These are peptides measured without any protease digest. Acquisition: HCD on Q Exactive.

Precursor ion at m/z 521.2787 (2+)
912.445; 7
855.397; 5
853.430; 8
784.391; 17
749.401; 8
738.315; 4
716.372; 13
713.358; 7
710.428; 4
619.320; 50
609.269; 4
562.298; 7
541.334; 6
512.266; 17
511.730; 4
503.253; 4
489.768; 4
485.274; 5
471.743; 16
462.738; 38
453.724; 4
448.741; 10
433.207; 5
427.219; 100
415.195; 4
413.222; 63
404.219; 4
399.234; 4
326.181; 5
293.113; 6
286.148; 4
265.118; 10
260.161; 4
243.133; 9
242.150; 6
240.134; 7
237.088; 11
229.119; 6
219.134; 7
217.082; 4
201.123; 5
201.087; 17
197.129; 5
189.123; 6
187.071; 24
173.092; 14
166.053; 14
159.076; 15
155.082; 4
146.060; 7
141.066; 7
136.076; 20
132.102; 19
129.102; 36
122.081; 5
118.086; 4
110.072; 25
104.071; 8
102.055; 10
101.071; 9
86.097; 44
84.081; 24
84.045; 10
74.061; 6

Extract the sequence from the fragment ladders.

The precursor at m/z 521.2787 with charge 2+ has a neutral mass of 1040.543 Da.

Take water plus a proton (19.018) as the start and read the y series from the C-terminus:
y1 118.086: +99.068 = V
y2 189.123: +71.037 = A
y3 326.181: +137.058 = H
Final y -> MH+: 715.37 = unidentified residues

The b series goes from the N-terminus, and its starting value is a proton (1.007):
b2 286.148: +285.141 = possibly E + R, or V + W
b3 399.234: +113.086 = L/I
b4 562.298: +163.064 = Y
b5 619.320: +57.022 = G
b6 716.372: +97.052 = P
b7 853.430: +137.058 = H
MH+ less water exceeds the last b ion by 170.11, corresponding to possibly A + V, or G + L/I

So far the sequence reads <285.141>LYGPHAV, with masses in place of the unread parts. L is written for L/I.

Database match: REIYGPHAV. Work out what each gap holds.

285.141: RE, 285.144 by calculation
Calculated mass 1040.540 Da; observed 1040.543 Da.

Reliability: very high
Fragment annotation: 84.045 [imm(E-H2O)], 86.097 [imm(L/I)], 102.055 [imm(E)], 110.072 [imm(H)], 118.086 [y1], 136.076 [imm(Y)], 155.082 [int(GP)], 189.123 [y2], 243.133 [int(EI)], 286.148 [b2], 326.181 [y3], 399.234 [b3], 427.219 [b7²⁺], 462.738 [b8²⁺], 512.266 [precursor-H2O²⁺], 562.298 [b4], 619.320 [b5], 716.372 [b6], 853.430 [b7]